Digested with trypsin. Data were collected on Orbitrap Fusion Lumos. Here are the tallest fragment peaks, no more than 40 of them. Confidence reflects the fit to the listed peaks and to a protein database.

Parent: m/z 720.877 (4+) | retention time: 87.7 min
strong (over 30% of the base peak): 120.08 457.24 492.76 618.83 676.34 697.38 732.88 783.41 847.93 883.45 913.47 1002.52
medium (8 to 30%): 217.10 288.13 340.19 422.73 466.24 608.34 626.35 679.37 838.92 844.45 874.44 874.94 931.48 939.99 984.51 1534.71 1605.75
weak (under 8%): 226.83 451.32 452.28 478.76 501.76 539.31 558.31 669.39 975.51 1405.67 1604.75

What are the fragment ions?
451.32 = y1+ +K[TMTpro] | 618.83 = y7++ | 676.34 = y8++ +D | 732.88 = y9++ +L | 783.41 = y10++ +T | 847.93 = y11++ +E | 883.45 = y12++ +A | 939.99 = y13++ +L | 975.51 = y14++ +A | 452.28 = b1+ +[TMTpro]-F | 539.31 = b2+ +S | 626.35 = b3+ +S | 697.38 = b4+ +A | 844.45 = b5+ +F | 931.48 = b6+ +S | 1002.52 = b7+ +A | 838.92 = y11-H2O++ | 874.44 = y12-H2O++ | 874.94 = y12-NH3++ | 608.34 = b3-H2O+ | 679.37 = b4-H2O+ | 913.47 = b6-H2O+ | 984.51 = b7-H2O+ | 669.39 = a4+ | 120.08 = imm F

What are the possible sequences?
[TMTpro]-FSSAFSALAETLDNQEEREK[TMTpro]
Probability correct: 0.99

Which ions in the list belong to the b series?
b1, b2, b3, b4, b5, b6 and b7.